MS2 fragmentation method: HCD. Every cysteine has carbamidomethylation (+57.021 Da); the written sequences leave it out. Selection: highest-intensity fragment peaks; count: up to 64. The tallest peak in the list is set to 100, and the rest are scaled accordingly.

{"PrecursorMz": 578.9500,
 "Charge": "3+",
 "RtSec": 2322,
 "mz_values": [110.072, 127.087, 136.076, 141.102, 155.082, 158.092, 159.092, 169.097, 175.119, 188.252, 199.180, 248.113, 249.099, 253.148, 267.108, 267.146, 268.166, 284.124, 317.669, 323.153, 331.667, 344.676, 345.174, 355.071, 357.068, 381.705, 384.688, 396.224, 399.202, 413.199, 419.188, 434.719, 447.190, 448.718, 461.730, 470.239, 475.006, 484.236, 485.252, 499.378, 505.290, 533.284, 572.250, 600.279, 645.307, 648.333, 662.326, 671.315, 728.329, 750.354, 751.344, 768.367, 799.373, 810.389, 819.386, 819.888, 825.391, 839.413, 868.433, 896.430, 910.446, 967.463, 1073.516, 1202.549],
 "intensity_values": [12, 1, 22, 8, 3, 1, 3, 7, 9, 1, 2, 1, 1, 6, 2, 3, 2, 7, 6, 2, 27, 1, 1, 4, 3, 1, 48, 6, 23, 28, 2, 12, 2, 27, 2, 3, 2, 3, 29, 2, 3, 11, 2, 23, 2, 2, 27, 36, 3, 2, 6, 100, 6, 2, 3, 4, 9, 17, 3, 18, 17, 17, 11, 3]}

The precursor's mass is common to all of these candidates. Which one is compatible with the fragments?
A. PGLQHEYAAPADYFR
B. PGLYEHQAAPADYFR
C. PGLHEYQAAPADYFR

A, PGLQHEYAAPADYFR. Matches (b and y ions) = 24 for A, 17 for B and 17 for C.

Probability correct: 90%
Annotation:
* 110.072 = imm(H)
* 127.087 = a2
* 136.076 = imm(Y)
* 141.102 = int AP-CO
* 155.082 = b2
* 158.092 = y1-NH3
* 169.097 = int AP
* 175.119 = y1
* 249.099 = int HE-H2O
* 267.108 = int HE
* 267.146 = b5²⁺
* 268.166 = b3
* 284.124 = int PAD
* 323.153 = b6-NH3²⁺
* 331.667 = b6²⁺
* 384.688 = y6²⁺
* 396.224 = b4
* 413.199 = b7²⁺
* 447.190 = int PADY
* 448.718 = b8²⁺
* 484.236 = b9²⁺
* 485.252 = y3
* 505.290 = a5
* 533.284 = b5
* 600.279 = y4
* 645.307 = b6-NH3
* 662.326 = b6
* 671.315 = y5
* 750.354 = y6-H2O
* 751.344 = y6-NH3
* 768.367 = y6
* 810.389 = y14-H2O²⁺
* 819.386 = y14²⁺
* 819.888 = y14²⁺+i
* 825.391 = b7
* 839.413 = y7
* 868.433 = a8
* 896.430 = b8
* 910.446 = y8
* 967.463 = b9
* 1073.516 = y9
* 1202.549 = y10